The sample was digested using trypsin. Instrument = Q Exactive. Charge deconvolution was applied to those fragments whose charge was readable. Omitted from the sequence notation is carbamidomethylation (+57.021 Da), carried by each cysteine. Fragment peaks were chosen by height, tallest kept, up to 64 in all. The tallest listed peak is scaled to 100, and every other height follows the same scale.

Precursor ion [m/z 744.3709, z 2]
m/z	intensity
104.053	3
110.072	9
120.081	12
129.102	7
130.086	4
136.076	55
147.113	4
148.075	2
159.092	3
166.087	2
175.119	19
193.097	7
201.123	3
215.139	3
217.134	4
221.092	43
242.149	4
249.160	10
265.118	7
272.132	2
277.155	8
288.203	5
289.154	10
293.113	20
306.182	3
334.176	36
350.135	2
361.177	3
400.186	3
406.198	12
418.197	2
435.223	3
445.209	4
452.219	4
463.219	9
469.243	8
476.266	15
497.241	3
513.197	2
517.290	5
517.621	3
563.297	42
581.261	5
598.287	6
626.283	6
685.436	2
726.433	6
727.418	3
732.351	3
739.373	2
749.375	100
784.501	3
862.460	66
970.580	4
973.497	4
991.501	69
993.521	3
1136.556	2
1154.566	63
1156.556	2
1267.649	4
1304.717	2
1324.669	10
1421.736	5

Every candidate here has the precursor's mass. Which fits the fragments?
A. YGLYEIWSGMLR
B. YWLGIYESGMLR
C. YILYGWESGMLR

A.

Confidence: 0.99
Fragment annotation: 104.053 [Imm-M]; 136.076 [Imm-Y]; 159.092 [Imm-W]; 175.119 [y1]; 193.097 [a2]; 221.092 [b2]; 249.160 [int. LY-CO]; 265.118 [int. YE-CO]; 277.155 [int. LY]; 288.203 [y2]; 293.113 [int. YE]; 306.182 [a3]; 334.176 [b3]; 406.198 [int. LYE]; 463.219 [int. GLYE]; 469.243 [a4]; 476.266 [y4]; 497.241 [b4]; 563.297 [y5]; 598.287 [a5]; 626.283 [b5]; 732.351 [y6-NH3]; 739.373 [b6]; 749.375 [y6]; 862.460 [y7]; 973.497 [y8-H2O]; 991.501 [y8]; 1136.556 [y9-H2O]; 1154.566 [y9]; 1267.649 [y10]; 1324.669 [y11]